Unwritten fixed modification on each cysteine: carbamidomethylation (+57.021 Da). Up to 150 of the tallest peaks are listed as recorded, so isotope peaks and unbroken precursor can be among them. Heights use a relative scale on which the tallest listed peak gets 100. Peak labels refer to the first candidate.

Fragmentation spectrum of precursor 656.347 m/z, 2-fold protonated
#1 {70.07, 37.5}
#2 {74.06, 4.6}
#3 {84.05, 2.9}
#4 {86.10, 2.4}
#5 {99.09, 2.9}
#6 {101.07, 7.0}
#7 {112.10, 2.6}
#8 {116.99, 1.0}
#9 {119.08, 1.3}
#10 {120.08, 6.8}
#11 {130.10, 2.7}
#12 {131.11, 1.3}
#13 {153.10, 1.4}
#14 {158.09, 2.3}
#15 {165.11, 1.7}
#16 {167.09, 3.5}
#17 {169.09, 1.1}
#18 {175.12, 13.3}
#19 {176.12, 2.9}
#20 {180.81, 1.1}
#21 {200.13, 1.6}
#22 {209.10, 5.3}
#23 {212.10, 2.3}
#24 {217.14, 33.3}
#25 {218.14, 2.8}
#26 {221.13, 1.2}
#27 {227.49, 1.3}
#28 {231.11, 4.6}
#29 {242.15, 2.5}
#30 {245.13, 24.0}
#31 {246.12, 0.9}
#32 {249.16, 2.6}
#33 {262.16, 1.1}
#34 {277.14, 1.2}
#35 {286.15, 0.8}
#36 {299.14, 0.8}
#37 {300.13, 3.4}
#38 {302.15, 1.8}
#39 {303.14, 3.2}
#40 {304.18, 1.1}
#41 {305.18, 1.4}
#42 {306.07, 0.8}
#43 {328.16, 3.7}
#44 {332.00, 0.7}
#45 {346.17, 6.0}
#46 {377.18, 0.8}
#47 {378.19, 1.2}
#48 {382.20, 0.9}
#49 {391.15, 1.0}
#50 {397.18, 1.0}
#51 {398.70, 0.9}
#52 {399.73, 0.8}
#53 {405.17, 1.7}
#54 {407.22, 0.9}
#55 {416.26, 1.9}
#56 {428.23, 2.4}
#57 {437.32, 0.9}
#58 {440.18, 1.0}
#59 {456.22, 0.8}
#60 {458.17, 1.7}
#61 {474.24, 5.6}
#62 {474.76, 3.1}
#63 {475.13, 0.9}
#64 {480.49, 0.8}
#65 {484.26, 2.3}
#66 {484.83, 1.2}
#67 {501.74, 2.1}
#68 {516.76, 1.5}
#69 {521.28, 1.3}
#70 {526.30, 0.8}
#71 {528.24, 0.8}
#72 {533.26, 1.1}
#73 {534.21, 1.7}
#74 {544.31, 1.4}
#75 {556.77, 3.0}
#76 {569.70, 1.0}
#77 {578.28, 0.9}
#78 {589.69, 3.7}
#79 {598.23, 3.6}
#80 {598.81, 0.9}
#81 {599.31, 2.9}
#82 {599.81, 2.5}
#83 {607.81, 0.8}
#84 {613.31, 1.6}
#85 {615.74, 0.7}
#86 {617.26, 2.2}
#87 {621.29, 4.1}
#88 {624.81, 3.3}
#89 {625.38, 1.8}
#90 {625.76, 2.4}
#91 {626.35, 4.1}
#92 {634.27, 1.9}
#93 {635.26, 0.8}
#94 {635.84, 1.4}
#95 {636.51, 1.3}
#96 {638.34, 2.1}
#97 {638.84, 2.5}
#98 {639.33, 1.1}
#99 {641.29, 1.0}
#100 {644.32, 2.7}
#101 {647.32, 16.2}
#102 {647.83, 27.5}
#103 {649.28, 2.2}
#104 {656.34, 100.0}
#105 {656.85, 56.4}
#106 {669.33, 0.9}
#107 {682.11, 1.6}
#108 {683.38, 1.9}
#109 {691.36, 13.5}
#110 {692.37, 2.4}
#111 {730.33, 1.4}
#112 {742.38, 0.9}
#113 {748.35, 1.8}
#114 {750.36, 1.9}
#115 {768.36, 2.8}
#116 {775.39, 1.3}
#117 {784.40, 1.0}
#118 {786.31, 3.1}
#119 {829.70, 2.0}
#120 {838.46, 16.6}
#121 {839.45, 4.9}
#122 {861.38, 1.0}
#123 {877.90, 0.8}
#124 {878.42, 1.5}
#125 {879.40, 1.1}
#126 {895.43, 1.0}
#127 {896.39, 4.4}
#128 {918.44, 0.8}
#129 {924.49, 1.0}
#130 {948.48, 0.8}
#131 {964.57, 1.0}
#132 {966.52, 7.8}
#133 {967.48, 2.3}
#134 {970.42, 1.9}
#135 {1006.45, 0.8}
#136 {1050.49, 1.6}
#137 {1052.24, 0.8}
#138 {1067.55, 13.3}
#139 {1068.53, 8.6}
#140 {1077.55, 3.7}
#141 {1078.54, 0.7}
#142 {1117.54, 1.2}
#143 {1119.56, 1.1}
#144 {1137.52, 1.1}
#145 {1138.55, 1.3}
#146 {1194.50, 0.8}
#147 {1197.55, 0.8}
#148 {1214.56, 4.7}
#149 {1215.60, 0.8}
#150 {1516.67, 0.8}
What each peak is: 175.12 y1+; 416.26 y3+; 544.31 y4+; 838.46 y6+; 966.52 y7+; 1067.55 y8+; 607.81 y9++; 245.13 b2+; 346.17 b3+; 474.24 b4+; 621.29 b5+; 768.36 b6+; 158.09 y1-NH3+; 286.15 y2-NH3+; 598.81 y9-H2O++; 599.31 y9-NH3++; 328.16 b3-H2O+; 456.22 b4-H2O+; 750.36 b6-H2O+; 878.42 b7-H2O+; 879.40 b7-NH3+; 1119.56 b9-H2O+; 217.14 a2+; 647.83 p-NH3++; 656.34 p++; 242.15 internal QL; 101.07 Q immonium; 120.08 F immonium; 218.14 a2+ isotope; 599.81 y9-NH3++ isotope; 656.85 p++ isotope
Match: PFTQFFQLQR [almost certain, 99%]
PTMs: none | Chemical formula: C63H90N16O15 | Monoisotopic mass: 1310.6772 Da | Matched intensity: 56% | Protein match: PHA granule-associated protein PhaP (phaP, I3R9Z2) | Location: 7-16 | Organism: Haloferax mediterranei | Measured neutral mass: 1310.679 Da | Termini: one end was not made by the enzyme

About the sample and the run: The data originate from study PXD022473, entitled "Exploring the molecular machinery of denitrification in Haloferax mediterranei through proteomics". Species: Haloferax mediterranei ATCC 33500. Experimental condition: strain: R-4 (ATCC 33500); material: membrane fraction (detergent micelles); genotype: wild type; treatment: anaerobic with 50 mM nitrate (denitrifying); time: 6 days anaerobic incubation; medium: 20% salt water with 0.5% yeast extract; extract: Triton X-100 solubilised membrane proteins; method: reversed-phase peptide LC, positive ESI QTOF, Auto MS/MS. Proteolysis: trypsin. Fragmentation | CID.